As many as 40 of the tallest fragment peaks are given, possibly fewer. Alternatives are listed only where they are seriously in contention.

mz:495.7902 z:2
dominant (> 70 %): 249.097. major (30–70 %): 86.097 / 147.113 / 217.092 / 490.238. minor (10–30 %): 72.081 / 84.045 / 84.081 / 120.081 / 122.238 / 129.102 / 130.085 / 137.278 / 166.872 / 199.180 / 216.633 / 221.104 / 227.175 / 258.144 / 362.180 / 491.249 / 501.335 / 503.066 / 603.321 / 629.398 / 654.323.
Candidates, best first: {"[Acetyl]-YRQILQK": "probable, 90%"}
Mass error: +0.0 ppm
Matched intensity: 47%
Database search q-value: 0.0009
Source protein: NFX1-type zinc finger-containing protein 1 (ZNFX1, Q9P2E3)
Protein positions: 991-997
Organism: Homo sapiens
Precursor neutral mass: 989.566 Da
Stretches of unproven order: Y1-R2, L5-Q6
Peak labels: 147.11 is y1 +K, 501.34 is y4 +ILQ, 629.40 is y5 +Q, 362.18 is b2 +[Acetyl]-YR, 490.24 is b3 +Q, 603.32 is b4 +I, 129.10 is y1-H2O, 130.09 is y1-NH3, 258.14 is y2-NH3, 84.05 is Q-NH3 immonium, 84.08 is K-NH3 immonium, 86.10 is L/I immonium

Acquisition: The material is from Homo sapiens. Sample conditions: material: wound fluid; clinical group: fingertip amputation wound; treatment: silicone finger cap. Proteolytic enzyme: trypsin. Data acquired on Q Exactive HF.